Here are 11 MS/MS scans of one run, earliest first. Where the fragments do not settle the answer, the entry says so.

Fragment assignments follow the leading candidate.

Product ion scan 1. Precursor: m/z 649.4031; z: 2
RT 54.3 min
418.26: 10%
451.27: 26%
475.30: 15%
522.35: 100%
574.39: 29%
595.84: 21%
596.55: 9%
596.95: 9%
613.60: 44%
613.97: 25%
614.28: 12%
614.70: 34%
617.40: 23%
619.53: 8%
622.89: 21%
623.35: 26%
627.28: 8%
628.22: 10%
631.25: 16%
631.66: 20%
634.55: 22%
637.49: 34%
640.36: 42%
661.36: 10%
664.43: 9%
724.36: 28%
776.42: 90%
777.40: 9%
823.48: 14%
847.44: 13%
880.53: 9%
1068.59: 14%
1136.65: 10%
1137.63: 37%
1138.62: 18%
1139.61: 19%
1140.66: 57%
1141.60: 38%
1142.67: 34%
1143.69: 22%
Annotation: 451.27 -> y1 +K[+304.2071], 522.35 -> y2 +A, 623.35 -> y3 +T, 823.48 -> y5 +EA, 880.53 -> y6 +G, 418.26 -> b1 +[+304.2071]-I, 475.30 -> b2 +G, 776.42 -> b5 +EAT, 847.44 -> b6 +A, 640.36 -> p-H2O²⁺, 777.40 -> b5 M+1
Peptide call: [+304.2071]-IGEATAK[+304.2071] - 50%; or [+304.2071]-GLVDSAK[+304.2071] - 15%

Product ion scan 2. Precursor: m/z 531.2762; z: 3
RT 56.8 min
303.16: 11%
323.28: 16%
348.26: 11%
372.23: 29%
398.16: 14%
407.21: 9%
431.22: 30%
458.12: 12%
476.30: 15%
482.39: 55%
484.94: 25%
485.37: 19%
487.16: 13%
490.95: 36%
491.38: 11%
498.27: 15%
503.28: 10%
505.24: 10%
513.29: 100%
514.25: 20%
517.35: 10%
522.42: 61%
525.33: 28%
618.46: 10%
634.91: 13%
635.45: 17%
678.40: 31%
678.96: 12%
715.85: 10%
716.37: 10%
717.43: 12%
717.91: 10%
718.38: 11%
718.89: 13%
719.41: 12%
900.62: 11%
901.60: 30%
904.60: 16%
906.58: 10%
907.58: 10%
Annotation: no assignments
Peptide call: unassigned

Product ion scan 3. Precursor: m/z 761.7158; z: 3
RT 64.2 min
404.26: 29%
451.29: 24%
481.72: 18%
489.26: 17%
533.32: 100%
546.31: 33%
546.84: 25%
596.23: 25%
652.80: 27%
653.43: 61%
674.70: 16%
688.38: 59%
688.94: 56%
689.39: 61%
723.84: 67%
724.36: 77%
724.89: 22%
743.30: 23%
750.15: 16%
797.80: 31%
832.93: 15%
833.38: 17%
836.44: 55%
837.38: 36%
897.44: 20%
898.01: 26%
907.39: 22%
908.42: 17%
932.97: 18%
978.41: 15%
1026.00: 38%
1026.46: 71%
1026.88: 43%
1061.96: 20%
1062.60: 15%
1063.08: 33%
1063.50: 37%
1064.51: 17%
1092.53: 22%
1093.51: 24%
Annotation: no assignments
Peptide call: no peptide assigned

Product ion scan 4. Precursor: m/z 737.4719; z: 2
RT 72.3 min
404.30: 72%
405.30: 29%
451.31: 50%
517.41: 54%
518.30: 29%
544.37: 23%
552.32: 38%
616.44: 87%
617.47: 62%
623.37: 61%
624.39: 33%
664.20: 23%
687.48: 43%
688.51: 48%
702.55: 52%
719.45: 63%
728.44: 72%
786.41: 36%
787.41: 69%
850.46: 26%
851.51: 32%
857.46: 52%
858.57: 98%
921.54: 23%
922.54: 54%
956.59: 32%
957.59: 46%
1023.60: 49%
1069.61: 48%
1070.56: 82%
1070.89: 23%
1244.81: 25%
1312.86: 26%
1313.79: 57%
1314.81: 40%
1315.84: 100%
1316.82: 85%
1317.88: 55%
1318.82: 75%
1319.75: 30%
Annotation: no assignments
Peptide call: no reliable match

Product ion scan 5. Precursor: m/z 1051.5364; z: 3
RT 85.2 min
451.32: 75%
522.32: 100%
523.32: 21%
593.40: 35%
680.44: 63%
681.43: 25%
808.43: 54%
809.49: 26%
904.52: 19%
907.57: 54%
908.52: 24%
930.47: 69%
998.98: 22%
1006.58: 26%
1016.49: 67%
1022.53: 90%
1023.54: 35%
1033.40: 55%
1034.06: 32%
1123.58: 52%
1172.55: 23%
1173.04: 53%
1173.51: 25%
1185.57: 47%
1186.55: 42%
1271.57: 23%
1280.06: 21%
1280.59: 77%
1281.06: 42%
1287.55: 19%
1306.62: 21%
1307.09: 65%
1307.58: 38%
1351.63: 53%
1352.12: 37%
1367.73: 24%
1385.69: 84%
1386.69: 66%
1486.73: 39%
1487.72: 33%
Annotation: no assignments
Peptide call: unassigned

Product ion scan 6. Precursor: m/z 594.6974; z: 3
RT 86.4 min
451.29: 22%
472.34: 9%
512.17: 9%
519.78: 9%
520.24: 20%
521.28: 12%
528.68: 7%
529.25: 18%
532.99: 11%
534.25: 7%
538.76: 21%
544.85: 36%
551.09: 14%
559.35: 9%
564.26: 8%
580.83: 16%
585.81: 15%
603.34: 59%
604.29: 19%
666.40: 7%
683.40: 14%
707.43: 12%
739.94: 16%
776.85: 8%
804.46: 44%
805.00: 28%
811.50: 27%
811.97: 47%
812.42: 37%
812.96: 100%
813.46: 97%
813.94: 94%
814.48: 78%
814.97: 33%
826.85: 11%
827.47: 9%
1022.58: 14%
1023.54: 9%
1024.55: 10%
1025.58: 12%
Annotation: 603.34 -> y4, 532.99 -> b4²⁺, 683.40 -> b6²⁺ +DW, 739.94 -> b7²⁺ +L, 804.46 -> b8²⁺ +E, 604.29 -> y4 M+1
Peptide call: [+304.2071]-TLLK[+304.2071]DWLER - 80%

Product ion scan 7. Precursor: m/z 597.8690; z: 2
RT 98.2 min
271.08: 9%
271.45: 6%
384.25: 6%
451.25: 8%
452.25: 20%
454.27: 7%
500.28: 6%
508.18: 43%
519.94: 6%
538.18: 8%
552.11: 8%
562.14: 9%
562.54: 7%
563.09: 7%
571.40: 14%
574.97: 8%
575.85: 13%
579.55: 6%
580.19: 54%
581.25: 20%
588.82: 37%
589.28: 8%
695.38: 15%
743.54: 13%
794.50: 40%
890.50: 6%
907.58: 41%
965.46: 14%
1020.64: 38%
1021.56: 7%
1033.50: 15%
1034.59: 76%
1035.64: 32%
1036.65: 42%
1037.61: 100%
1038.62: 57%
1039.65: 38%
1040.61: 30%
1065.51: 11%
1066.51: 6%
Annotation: 500.28 -> y4, 743.54 -> y6 +GW, 452.25 -> b1 +[+304.2071]-F, 695.38 -> b3 +GW, 794.50 -> b4 +V, 907.58 -> b5 +L, 1020.64 -> b6 +L, 384.25 -> y3-NH3, 890.50 -> b5-NH3, 588.82 -> p-H2O²⁺, 1021.56 -> b6 M+1
Peptide call: [+304.2071]-FGWVLLR - 85%
Modified residues: a TMTpro tag on the N-terminus
Mass error: -0.9 ppm
Source protein: Putative MEMBRANE PROTEIN (KY5_2185c, A0A291Q6T6)
Taxon: Streptomyces formicae

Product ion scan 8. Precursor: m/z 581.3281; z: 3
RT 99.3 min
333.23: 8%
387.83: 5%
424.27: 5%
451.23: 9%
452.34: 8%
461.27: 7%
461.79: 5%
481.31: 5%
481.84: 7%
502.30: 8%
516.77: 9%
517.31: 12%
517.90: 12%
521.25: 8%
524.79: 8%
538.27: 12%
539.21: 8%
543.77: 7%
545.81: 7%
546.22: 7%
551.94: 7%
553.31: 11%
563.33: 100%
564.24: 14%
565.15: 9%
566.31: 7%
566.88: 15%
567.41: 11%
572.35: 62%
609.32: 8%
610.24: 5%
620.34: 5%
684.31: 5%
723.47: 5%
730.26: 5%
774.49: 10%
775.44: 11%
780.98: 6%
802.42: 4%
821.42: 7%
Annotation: no assignments
Peptide call: not identified

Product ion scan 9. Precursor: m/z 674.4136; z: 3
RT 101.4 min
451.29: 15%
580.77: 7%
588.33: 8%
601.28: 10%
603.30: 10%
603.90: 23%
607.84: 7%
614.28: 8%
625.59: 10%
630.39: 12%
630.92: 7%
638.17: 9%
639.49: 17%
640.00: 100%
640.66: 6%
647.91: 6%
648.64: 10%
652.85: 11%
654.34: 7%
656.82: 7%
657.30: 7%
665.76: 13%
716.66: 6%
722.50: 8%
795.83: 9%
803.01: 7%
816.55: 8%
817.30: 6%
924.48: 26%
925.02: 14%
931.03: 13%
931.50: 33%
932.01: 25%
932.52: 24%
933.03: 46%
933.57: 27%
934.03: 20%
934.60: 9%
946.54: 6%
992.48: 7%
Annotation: no assignments
Peptide call: unidentified

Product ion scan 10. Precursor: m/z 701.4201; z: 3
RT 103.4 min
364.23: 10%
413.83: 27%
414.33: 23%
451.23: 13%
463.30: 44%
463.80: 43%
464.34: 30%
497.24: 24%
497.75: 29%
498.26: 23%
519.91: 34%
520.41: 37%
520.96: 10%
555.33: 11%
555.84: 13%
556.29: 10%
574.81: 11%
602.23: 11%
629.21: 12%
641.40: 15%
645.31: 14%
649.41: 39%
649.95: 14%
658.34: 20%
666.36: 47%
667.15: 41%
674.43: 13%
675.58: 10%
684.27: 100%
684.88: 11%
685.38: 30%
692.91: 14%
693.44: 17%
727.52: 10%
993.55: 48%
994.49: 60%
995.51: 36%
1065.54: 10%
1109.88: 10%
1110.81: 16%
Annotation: no assignments
Peptide call: unassigned

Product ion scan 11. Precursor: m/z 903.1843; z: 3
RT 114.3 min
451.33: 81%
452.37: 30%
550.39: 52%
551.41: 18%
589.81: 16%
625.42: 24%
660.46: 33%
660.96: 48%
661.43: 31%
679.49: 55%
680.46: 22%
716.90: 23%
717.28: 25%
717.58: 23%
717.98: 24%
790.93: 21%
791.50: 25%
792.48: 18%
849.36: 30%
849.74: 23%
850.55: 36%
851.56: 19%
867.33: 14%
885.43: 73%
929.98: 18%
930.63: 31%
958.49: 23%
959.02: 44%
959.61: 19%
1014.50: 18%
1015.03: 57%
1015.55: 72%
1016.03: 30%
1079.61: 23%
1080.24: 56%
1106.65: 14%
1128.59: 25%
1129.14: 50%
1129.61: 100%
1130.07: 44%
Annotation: no assignments
Peptide call: not identified

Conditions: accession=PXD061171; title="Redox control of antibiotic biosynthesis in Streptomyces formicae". The sample was prepared from Streptomyces formicae. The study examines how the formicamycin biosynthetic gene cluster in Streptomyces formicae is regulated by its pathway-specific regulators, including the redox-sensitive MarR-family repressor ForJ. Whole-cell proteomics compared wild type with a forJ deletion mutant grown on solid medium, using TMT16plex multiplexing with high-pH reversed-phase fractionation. Protein digestion was performed with trypsin. MS/MS on Orbitrap Eclipse, fragmentation by CID. The fragment scans are low resolution (about ±0.5 m/z).